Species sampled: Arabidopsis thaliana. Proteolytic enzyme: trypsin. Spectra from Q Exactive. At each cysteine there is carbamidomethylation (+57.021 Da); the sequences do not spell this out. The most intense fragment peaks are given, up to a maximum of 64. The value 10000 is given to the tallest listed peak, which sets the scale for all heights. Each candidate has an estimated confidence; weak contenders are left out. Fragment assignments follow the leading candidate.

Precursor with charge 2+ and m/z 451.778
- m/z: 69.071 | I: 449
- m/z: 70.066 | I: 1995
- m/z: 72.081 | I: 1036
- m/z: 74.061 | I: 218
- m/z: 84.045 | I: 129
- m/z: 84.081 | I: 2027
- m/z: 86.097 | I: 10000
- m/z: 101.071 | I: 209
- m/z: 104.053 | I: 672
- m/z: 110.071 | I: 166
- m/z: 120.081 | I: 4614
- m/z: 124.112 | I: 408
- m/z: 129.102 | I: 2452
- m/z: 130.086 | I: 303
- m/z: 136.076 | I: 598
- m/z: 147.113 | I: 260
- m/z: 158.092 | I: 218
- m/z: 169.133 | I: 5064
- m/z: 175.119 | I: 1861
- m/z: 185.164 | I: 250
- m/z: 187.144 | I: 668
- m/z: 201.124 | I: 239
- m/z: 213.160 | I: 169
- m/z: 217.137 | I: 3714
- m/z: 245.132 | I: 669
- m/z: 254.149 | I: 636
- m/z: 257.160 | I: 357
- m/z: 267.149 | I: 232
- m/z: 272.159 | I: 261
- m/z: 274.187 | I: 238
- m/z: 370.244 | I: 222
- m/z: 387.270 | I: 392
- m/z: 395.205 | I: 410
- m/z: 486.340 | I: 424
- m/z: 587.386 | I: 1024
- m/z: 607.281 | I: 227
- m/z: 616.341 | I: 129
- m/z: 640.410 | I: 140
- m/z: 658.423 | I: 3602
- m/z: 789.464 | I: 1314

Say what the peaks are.
175.12 → y1
274.19 → y2
387.27 → y3
486.34 → y4
587.39 → y5
658.42 → y6
789.46 → y7
245.13 → b2
158.09 → y1-NH3
257.16 → y2-NH3
370.24 → y3-NH3
640.41 → y6-H2O
217.14 → a2
185.16 → internal VI-CO
201.12 → internal TV
213.16 → internal VI
254.15 → internal ATV-H2O
272.16 → internal ATV
72.08 → V immonium
74.06 → T immonium
86.10 → L/I immonium
104.05 → M immonium

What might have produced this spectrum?
IMATVIVR
Probability correct: 99%

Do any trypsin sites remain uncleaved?
No site was missed.

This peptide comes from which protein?
Vacuolar protein sorting-associated protein 35A (VPS35A, Q7X659), residues 429 to 436 (shared; other genes: 4).